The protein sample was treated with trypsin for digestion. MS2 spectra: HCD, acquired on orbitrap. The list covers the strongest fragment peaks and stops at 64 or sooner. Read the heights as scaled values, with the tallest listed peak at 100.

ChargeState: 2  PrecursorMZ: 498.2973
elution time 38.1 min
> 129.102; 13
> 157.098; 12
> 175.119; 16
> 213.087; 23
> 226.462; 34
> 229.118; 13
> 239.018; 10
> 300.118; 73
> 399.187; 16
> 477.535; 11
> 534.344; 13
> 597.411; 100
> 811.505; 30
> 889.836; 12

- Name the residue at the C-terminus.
  It is arginine (R).

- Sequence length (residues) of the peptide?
  The peptide has 9 residues.

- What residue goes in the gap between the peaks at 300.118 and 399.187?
  Taking the difference yields 99.069, in agreement with valine (V), residue mass 99.068.

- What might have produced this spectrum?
  #1 SPDVPVLLR | very high

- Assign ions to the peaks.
  157.098	a(2)
175.119	y(1)
213.087	int PD
300.118	b(3)
399.187	b(4)
597.411	y(5)
811.505	y(7)

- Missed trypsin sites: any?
  None were missed.

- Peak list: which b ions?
  b3 and b4.

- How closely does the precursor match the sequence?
  That is an error of -1.1 ppm, since the calculated m/z is 498.2978.

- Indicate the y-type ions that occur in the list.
  y1, y5 and y7.